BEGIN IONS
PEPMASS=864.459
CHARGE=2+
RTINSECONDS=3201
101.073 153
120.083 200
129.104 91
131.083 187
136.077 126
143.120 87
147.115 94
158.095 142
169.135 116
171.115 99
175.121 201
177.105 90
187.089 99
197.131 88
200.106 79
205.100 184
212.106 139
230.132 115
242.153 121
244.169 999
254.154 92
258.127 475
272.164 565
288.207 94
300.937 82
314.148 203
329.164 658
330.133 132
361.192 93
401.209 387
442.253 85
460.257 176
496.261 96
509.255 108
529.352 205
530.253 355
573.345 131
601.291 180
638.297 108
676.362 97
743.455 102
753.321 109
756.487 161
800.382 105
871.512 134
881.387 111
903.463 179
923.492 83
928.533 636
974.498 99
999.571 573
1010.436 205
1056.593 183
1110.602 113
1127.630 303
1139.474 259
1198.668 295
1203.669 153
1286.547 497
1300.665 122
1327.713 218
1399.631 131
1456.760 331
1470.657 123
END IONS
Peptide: (cam)-TLEEAQAGDNIGALLR (0.70)
Neutral mass: 1726.903 Da
Annotated peaks: imm. Q 101.07, a1 131.08, int IG-CO 143.12, y1-NH3 158.10, int IG 171.12, y1 175.12, int AQ 200.11, int IGA 242.15, a2 244.17, b2-H2O 254.15, b2 272.16, y2 288.21, int EEA 330.13, b3 401.21, y5 529.35, b4 530.25, b5 601.29, y7 756.49, b7 800.38, y8 871.51, y9 928.53, y10 999.57, y11-NH3 1110.60, y11 1127.63, y12 1198.67, y13 1327.71, y14 1456.76

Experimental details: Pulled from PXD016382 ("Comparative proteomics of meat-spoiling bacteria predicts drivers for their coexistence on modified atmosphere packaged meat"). Sample conditions: material: bacterial cells; medium: meat simulation medium; time: exponential growth phase. Proteolysis was carried out with trypsin. Spectra were acquired by HCD fragmentation; the instrument was Q Exactive HF-X.